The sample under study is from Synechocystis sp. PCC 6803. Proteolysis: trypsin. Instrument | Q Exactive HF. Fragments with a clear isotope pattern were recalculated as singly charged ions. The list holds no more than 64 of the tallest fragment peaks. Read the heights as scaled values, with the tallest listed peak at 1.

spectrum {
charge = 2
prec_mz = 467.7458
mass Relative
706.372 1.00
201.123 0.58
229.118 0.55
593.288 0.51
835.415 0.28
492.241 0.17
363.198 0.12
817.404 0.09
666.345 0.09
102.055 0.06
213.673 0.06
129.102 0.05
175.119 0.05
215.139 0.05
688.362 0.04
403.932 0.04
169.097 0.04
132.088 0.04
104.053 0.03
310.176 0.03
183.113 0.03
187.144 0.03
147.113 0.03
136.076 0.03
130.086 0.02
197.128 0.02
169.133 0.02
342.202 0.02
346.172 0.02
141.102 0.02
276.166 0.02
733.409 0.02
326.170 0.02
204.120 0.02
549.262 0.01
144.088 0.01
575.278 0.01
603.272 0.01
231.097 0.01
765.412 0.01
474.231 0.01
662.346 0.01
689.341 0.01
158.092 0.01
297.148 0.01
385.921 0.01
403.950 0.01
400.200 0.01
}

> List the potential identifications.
{"VELTESTR": "99%"}

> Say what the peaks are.
706.372 [y6], 201.123 [a2], 229.118 [b2], 593.288 [y5], 835.415 [y7], 492.241 [y4], 363.198 [y3], 817.404 [y7-H2O], 102.055 [imm. E], 175.119 [y1], 215.139 [internal LT], 688.362 [y6-H2O], 187.144 [internal LT-CO], 197.128 [internal LT-H2O], 342.202 [b3], 346.172 [y3-NH3], 276.166 [y2], 575.278 [y5-H2O], 231.097 [internal TE], 474.231 [y4-H2O], 689.341 [y6-NH3], 158.092 [y1-NH3], 297.148 [y5²⁺]

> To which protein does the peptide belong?
Photosystem II extrinsic protein V (psbV, Q55013), residues 26 to 33.